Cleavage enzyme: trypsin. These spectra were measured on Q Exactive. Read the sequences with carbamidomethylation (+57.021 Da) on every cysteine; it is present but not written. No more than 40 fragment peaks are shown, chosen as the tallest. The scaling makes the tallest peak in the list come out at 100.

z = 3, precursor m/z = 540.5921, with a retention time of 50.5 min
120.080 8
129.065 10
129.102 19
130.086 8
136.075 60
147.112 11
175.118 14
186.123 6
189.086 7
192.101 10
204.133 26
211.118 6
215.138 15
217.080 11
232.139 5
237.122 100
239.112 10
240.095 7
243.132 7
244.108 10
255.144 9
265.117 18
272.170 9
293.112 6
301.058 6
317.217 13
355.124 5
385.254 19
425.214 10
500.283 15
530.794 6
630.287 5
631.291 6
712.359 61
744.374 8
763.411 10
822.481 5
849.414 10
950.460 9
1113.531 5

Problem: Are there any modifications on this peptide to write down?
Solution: Modifications to report: none.

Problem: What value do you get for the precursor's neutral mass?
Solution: Neutral mass = 3 × (m/z − 1.00728) = 1618.754 Da.

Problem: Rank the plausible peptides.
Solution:
1) TYELYTHPDDLPR | confident, 99%

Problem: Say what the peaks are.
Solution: 237.122 (a2) | 712.359 (y6) | 136.075 (immonium Y) | 385.254 (y3) | 265.117 (b2) | 215.138 (internal EL-CO) | 500.283 (y4) | 175.118 (y1) | 425.214 (y7²⁺) | 239.112 (internal TH) | 849.414 (y7) | 272.170 (y2) | 950.460 (y8) | 255.144 (y2-NH3) | 243.132 (internal EL) | 293.112 (internal YE) | 211.118 (internal TH-CO) | 1113.531 (y9)

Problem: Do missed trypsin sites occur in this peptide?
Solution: Missed sites: 0.

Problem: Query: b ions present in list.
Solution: b2.